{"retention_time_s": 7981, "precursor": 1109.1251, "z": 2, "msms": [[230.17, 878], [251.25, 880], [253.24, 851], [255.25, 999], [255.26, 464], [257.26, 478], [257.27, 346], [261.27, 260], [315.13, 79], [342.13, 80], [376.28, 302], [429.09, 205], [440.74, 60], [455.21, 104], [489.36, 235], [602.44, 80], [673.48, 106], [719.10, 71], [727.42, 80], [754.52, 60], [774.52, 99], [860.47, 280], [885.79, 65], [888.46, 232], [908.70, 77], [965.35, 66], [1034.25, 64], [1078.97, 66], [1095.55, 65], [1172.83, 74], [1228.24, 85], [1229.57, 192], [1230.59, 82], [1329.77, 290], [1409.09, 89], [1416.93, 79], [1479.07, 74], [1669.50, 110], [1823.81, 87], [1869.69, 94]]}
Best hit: [Acetyl]-ASGGESK[TMT6plex]PEDLTTAILK[TMT6plex] (99%)
Modified residues: acetylation on the N-terminus, a TMT 6/10/11-plex tag on K7 and a TMT 6/10/11-plex tag on K17 | Elemental formula: C91[13C]8H167N21[15N]2O33 | Error: +2.3 ppm | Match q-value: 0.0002 | Source protein: Transitional endoplasmic reticulum ATPase (A0A3Q2CVW5) | Position in protein: 2-18 | Taxon: Cyprinodon variegatus | Measured neutral mass: 2216.236 Da | Residues the ladder does not order: A1-G4, E5-K7, P8-D10, L11-T12
Fragment matches: intact tag at 230.17 | b4 at 315.13 | y1 at 376.28 | y2 at 489.36 | y3 at 602.44 | y4 at 673.48 | y5 at 774.52 | a7 at 860.47 | b7 at 888.46 | b10 at 1229.57 | y10 at 1329.77

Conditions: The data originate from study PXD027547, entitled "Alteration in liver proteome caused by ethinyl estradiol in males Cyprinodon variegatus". Origin (species): Cyprinodon variegatus. Sample conditions: run type: fraction series; material: liver; sex: male; TMT mix: 5 ethinyl estradiol 100 ng/L pools and 5 solvent control (DMSO) pools; time: 7 days exposure. The protein sample was treated with trypsin for digestion. The instrument used was LTQ Orbitrap Elite.